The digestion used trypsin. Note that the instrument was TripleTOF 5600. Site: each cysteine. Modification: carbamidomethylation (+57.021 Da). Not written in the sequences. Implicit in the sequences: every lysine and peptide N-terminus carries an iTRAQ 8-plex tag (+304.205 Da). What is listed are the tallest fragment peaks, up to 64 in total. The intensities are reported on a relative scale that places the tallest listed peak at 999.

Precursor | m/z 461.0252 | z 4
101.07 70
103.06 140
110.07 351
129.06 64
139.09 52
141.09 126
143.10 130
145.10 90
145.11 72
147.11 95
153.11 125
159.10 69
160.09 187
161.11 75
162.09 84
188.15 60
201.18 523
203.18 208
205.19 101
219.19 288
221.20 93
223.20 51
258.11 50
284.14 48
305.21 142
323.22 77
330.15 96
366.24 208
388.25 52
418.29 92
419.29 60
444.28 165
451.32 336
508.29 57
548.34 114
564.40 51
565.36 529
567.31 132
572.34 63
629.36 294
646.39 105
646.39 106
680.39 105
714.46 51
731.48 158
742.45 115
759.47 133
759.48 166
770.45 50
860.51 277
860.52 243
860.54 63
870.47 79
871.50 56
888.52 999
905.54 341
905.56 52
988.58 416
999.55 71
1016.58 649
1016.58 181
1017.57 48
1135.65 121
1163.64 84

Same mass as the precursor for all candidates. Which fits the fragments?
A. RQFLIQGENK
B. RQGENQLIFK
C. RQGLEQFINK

C, RQGLEQFINK.

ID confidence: 0.99
Ions assigned: [(451.32, "y1"), (565.36, "y2"), (646.39, "b3"), (759.48, "b4"), (888.52, "b5"), (1016.58, "b6"), (1163.64, "b7"), (548.34, "y2-NH3"), (572.34, "b2-NH3"), (629.36, "b3-NH3"), (742.45, "b4-NH3"), (871.50, "b5-NH3"), (999.55, "b6-NH3"), (731.48, "a4"), (860.52, "a5"), (988.58, "a6"), (1135.65, "a7"), (101.07, "Imm-Q"), (305.21, "cleaved tag")]